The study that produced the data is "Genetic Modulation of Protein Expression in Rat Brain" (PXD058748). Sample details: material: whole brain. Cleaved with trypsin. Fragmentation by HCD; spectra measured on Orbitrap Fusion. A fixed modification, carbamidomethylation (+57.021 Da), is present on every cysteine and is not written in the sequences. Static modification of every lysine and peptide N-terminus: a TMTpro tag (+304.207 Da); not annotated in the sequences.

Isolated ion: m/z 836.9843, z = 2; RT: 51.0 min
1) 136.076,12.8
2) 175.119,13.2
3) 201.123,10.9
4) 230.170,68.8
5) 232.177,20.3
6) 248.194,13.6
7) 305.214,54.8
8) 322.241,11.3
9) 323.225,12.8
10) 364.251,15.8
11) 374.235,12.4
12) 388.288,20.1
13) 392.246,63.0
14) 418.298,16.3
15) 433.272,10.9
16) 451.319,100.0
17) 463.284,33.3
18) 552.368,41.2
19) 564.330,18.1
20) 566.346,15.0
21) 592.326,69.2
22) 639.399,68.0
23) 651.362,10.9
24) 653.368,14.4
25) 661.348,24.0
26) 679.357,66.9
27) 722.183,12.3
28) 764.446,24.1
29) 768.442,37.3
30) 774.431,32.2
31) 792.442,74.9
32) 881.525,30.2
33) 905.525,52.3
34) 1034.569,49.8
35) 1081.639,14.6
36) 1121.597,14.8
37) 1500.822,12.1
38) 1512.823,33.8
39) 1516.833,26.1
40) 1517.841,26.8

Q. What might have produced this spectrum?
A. SAESLLESTK
P(correct): 0.99

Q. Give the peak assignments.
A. 201.123 is int(SL), 305.214 is cleaved tag, 364.251 is a1, 392.246 is b1, 451.319 is y1, 463.284 is b2, 552.368 is y2, 564.330 is a3, 592.326 is b3, 639.399 is y3, 651.362 is a4, 661.348 is b4-H2O, 679.357 is b4, 764.446 is a5, 768.442 is y4, 774.431 is b5-H2O, 792.442 is b5, 881.525 is y5, 905.525 is b6, 1034.569 is b7, 1081.639 is y7, 1121.597 is b8